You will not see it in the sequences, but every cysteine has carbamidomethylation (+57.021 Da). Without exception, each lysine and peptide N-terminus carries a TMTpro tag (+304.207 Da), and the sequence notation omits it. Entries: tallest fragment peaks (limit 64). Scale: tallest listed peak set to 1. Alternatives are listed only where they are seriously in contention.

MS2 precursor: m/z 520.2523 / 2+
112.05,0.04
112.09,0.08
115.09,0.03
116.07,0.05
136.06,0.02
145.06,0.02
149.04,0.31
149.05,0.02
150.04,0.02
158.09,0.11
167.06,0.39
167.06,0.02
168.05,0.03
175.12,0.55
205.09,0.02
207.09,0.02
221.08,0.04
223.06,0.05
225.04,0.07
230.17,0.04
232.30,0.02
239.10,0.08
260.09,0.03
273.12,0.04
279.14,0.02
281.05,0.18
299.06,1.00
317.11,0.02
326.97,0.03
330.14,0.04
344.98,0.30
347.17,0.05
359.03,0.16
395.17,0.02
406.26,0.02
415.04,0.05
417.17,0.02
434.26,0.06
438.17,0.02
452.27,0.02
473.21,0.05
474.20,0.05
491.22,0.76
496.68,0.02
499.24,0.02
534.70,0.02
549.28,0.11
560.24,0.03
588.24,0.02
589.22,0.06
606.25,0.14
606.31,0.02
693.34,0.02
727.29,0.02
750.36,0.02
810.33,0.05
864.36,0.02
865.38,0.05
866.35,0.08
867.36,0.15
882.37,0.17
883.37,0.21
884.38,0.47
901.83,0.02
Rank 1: EDGSGDR
Posterior probability: 99%
Modifications: only the fixed ones; Precursor error: -0.2 ppm; Explained intensity: 35%; Cleavages seen: 6 of 6; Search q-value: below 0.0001; Source protein: X-ray repair cross-complementing protein 5 (XRCC5, P13010); Protein positions: 172-178; Species: Homo sapiens; Observed mass: 1038.490 Da
Marked peaks: 175.12 is y1 | 347.17 is y3 | 491.22 is y5 | 606.25 is y6 | 434.26 is b1 | 549.28 is b2 | 606.31 is b3 | 693.34 is b4 | 750.36 is b5 | 865.38 is b6 | 158.09 is y1-NH3 | 273.12 is y2-NH3 | 330.14 is y3-NH3 | 417.17 is y4-NH3 | 473.21 is y5-H2O | 474.20 is y5-NH3 | 588.24 is y6-H2O | 589.22 is y6-NH3 | 406.26 is a1 | 260.09 is internal-DGS | 317.11 is internal-DGSG | 112.09 is immonium R-NH3

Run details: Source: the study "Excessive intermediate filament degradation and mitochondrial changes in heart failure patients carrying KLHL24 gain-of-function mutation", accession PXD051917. Sample source (organism): Homo sapiens. For digestion, trypsin was used. Acquisition: HCD on Orbitrap Exploris 480.